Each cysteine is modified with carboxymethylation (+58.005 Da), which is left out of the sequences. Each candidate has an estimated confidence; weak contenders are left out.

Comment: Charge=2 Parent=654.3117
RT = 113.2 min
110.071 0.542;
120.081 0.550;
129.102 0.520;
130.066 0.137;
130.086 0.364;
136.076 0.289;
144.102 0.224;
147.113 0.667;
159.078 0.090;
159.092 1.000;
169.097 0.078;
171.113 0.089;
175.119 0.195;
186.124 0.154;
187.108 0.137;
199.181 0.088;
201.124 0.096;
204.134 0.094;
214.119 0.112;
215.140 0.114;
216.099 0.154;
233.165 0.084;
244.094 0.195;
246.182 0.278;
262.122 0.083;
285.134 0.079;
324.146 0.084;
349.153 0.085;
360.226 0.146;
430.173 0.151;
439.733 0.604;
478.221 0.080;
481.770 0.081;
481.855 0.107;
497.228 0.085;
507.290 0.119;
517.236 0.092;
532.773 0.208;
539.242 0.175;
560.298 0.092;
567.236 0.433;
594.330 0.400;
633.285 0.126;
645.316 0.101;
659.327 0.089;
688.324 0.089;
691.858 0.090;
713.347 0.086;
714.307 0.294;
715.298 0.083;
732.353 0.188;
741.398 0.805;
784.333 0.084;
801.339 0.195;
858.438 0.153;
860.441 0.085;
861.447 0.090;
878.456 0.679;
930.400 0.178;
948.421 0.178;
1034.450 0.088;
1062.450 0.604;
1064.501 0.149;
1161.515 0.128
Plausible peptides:
* (+27.99)-SGAWHFSFNVK - 0.70
* S(+27.99)GAWHFSFNVK - 0.15
Positional isomers that this scan does not fully resolve.
Taxon: Homo sapiens
Precursor neutral mass: 1306.609 Da
Peak labels under the best match:
147.11,y1+
246.18,y2+
360.23,y3+
507.29,y4+
594.33,y5+
741.40,y6+
878.46,y7+
439.73,y7++
532.77,y8++
244.09,b3+
430.17,b4+
567.24,b5+
714.31,b6+
801.34,b7+
1062.45,b9+
1161.52,b10+
129.10,y1-H2O+
130.09,y1-NH3+
860.44,y7-H2O+
930.40,b8-H2O+
216.10,a3+
539.24,a5+
1034.45,a9+
645.32,p-H2O++
186.12,int. NV-CO
214.12,int. NV
262.12,int. FN
285.13,int. HF
324.15,int. WH
349.15,int. SFN
110.07,imm H
120.08,imm F
159.09,imm W
861.45,y7-H2O+ isotope

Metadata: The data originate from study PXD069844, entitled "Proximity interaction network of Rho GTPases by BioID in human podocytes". Sample organism: Homo sapiens. Sample conditions: material: immortalized podocytes, streptavidin pulldown; treatment: BioID bait Cdc42; genotype: wild type. Digestion: trypsin. Spectra from Orbitrap Fusion.